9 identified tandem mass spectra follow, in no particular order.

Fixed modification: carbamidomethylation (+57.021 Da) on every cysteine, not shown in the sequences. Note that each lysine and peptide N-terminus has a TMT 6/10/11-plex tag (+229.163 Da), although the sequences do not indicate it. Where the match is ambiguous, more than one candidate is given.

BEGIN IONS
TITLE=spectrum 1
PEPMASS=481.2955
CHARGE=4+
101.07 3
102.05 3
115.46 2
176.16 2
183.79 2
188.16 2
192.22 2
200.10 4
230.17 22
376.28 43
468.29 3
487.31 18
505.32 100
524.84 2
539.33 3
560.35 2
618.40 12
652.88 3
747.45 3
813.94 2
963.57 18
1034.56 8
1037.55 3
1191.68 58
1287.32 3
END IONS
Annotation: y1 +K 376.28 | y2 +E 505.32 | y3 +I 618.40 | b6 963.57 | b8 +LD 1191.68 | b9^2 +L 652.88 | y2-H2O 487.31 | b4-NH3 747.45 | internal-QA 200.10 | Imm-Q 101.07 | Imm-E 102.05 | whole tag 230.17
Ranking:
  HRLQAQLDLIEK (0.90)

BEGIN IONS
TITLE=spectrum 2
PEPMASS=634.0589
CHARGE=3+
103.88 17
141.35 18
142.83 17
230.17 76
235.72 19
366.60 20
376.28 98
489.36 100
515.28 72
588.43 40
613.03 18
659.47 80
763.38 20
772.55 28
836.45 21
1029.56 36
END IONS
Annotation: y1 +K 376.28 | y2 +L 489.36 | y3 +V 588.43 | y4 +A 659.47 | y5 +L 772.55 | b8 1029.56 | b8^2 515.28 | whole tag 230.17
Ranking:
  GRGELASEVLAVLK (0.90)

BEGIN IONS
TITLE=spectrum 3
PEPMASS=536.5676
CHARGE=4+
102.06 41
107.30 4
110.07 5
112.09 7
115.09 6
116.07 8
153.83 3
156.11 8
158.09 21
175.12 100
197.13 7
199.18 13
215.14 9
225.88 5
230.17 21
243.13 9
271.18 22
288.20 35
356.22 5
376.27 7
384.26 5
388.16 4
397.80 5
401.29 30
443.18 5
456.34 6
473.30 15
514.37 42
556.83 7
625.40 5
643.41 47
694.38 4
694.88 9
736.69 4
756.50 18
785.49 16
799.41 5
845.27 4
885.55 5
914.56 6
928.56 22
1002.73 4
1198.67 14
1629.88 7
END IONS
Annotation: y1 +R 175.12 | y2 +L 288.20 | y3 +L 401.29 | y4 +I 514.37 | y5 +E 643.41 | y6 +I 756.50 | y7 +E 885.55 | y10 +PSE 1198.67 | b4^2 473.30 | b8^2 694.38 | b10 +IE 1629.88 | y1-NH3 158.09 | y2-NH3 271.18 | y3-NH3 384.26 | y5-H2O 625.40 | b4-NH3 928.56 | b6-NH3^2 556.83 | internal-EI-CO 215.14 | internal-EI 243.13 | internal-IEI 356.22 | internal-PSEE 443.18 | Imm-E 102.06 | Imm-R-NH3 112.09 | whole tag 230.17
Ranking:
  SKRDPSEEIEILLR (0.99)

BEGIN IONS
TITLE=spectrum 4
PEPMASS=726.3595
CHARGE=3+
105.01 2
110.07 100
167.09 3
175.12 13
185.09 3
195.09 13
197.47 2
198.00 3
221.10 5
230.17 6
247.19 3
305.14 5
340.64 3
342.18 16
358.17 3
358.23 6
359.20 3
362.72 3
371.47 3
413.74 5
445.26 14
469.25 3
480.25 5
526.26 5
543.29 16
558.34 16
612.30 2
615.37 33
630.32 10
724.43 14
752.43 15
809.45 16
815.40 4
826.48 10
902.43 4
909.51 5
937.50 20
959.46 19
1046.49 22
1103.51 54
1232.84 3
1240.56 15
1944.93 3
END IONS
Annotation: y1 +R 175.12 | y3 +PS 359.20 | y5 +PS 543.29 | y6 +S 630.32 | y8 +GQ 815.40 | y9 +S 902.43 | y10 +G 959.46 | y11 +S 1046.49 | y12 +G 1103.51 | y13 +H 1240.56 | b1 +Q 358.23 | b2 +S 445.26 | b3 +L 558.34 | b4 +G 615.37 | b5 +H 752.43 | b6 +G 809.45 | b7 +Q 937.50 | b7^2 469.25 | y3-NH3 342.18 | y5-NH3 526.26 | y6-H2O 612.30 | a5 724.43 | a7 909.51 | internal-GH-CO 167.09 | internal-SP 185.09 | internal-GH 195.09 | Imm-H 110.07 | whole tag 230.17
Ranking:
  QSLGHGQHGSGSGQSPSPSR (0.99)

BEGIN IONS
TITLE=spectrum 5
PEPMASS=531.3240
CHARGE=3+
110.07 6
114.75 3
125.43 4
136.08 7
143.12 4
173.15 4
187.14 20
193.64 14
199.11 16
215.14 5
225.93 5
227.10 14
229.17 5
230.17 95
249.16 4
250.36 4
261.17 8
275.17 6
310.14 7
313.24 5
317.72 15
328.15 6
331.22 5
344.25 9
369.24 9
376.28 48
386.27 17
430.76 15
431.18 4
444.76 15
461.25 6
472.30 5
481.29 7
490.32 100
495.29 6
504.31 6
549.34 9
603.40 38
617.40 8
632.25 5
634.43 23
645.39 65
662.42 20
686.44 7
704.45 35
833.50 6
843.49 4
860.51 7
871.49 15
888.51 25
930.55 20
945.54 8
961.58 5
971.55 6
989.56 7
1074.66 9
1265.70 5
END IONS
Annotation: y1 +K 376.28 | y2 +N 490.32 | y3 +L 603.40 | y4 +T 704.45 | y5 +E 833.50 | y6 +P 930.55 | b1 +R 386.27 | b1^2 193.64 | b2 +Y 549.34 | b2^2 275.17 | b3 +I 662.42 | b5 +PE 888.51 | b5^2 444.76 | b6 +T 989.56 | b6^2 495.29 | y4-H2O 686.44 | b3-NH3 645.39 | b5-NH3 871.49 | b6-H2O 971.55 | a3 634.43 | internal-TL-CO 187.14 | internal-PE-CO 199.11 | internal-TL 215.14 | internal-PE 227.10 | internal-PET-H2O 310.14 | internal-PET 328.15 | Imm-Y 136.08 | whole tag 230.17
Ranking:
  RYIPETLNK (0.99)

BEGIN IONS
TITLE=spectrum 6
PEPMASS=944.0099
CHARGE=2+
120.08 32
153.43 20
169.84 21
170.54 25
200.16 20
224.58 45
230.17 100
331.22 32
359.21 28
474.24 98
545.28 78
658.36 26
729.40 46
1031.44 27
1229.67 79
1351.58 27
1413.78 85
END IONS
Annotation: y12 1229.67 | y14 +AL 1413.78 | b1 +E 359.21 | b2 +D 474.24 | b3 +A 545.28 | b4 +L 658.36 | b5 +A 729.40 | a1 331.22 | Imm-F 120.08 | whole tag 230.17
Ranking:
  EDALAFNSAISLPGPR (0.90)

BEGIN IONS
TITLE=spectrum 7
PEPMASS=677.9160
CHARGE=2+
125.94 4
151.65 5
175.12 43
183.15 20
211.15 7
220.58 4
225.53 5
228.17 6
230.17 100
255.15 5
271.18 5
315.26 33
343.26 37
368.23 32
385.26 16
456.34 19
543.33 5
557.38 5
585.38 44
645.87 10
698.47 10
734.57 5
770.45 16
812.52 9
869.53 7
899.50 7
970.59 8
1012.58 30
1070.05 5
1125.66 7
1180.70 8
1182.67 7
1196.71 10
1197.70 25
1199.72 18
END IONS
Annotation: y1 +R 175.12 | y3 +PI 385.26 | y5 +GT 543.33 | y7 +IN 770.45 | y8 +E 899.50 | y9 +L 1012.58 | b1 +I 343.26 | b2 +L 456.34 | b3 +E 585.38 | b4 +I 698.47 | b5 +N 812.52 | b6 +G 869.53 | b7 +T 970.59 | y2-NH3 271.18 | y3-NH3 368.23 | a1 315.26 | a3 557.38 | internal-PI-CO 183.15 | internal-PI 211.15 | whole tag 230.17
Ranking:
  ILEINGTPIR (0.99)

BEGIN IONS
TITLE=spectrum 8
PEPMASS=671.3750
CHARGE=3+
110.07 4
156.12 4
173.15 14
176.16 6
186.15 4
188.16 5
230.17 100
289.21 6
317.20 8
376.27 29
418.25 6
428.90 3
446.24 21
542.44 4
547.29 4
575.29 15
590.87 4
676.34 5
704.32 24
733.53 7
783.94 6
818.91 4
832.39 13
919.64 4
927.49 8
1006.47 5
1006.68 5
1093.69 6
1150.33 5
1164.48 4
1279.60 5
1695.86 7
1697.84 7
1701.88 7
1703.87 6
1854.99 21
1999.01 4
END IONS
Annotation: y1 +K 376.27 | y2 +K 733.53 | y4 +SV 919.64 | y5 +S 1006.68 | y6 +S 1093.69 | y7^2 +S 590.87 | y10^2 +EEQ 783.94 | b1 +S 317.20 | b2 +E 446.24 | b3 +E 575.29 | b4 +E 704.32 | b5 +Q 832.39 | b10 1279.60 | b11^2 +K 818.91 | a1 289.21 | a2 418.25 | a3 547.29 | whole tag 230.17
Ranking:
  SEEEQSSSSVKK (0.99)

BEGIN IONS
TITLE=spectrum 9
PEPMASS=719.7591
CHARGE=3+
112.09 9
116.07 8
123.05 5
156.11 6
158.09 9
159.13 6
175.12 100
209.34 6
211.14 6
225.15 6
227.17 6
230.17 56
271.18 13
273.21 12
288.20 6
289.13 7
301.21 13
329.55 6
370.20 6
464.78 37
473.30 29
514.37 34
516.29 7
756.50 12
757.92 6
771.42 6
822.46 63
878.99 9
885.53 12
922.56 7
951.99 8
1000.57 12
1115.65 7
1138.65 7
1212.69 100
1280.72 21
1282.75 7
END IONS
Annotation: y1 +R 175.12 | y2 +L 288.20 | y4 +IL 514.37 | y6 +IE 756.50 | y7 +E 885.53 | y9 +TE 1115.65 | y10 +P 1212.69 | b4^2 473.30 | b9^2 757.92 | b10^2 +E 822.46 | b11^2 +I 878.99 | y1-NH3 158.09 | y2-NH3 271.18 | b4-NH3^2 464.78 | internal-IL 227.17 | Imm-R-NH3 112.09 | whole tag 230.17
Ranking:
  SKRDPTEEIEILLR (0.99)

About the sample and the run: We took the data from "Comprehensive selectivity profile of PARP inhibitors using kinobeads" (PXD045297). Sample from Homo sapiens. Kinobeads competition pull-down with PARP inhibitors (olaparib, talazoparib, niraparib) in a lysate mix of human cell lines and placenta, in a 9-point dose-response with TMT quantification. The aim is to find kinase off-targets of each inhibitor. Cleavage enzyme: trypsin.